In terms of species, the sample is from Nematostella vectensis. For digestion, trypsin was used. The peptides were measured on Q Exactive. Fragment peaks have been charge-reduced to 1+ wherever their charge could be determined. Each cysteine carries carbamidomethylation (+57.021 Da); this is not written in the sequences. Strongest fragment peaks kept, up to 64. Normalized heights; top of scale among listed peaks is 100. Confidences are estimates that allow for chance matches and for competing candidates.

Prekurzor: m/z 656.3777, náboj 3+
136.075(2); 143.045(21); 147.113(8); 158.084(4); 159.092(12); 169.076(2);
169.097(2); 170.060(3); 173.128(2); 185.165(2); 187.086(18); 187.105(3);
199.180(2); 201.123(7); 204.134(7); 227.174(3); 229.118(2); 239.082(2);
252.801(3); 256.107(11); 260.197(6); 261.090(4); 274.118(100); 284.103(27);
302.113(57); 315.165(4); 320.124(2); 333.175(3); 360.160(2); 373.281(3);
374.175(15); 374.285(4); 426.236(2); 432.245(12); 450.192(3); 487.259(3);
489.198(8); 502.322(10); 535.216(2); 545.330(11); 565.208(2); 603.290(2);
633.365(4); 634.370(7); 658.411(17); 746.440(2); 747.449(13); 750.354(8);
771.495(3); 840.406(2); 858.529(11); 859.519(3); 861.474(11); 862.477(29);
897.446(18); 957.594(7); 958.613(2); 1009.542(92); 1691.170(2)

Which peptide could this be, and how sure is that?
IPSQLWDGIVSIILVEGK (confidence 0.98)

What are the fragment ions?
147.113,y1 +K
204.134,y2 +G
333.175,y3 +E
432.245,y4 +V
545.330,y5 +L
658.411,y6 +I
771.495,y7 +I
858.529,y8 +S
957.594,y9 +V
426.236,b4
897.446,b8
187.105,y2-17
315.165,y3-18
158.084,y3-18^2
159.092,W immonium

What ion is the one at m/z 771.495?
At m/z 771.495 the ion is y7, which denotes the last 7 residues (IILVEGK), charge 1+.

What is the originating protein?
C2 domain-containing protein (NEMVEDRAFT_v1g91324, A7RS41), residues 150 to 167.

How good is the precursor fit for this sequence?
The calculated m/z is 656.3786, so the error is -1.3 ppm.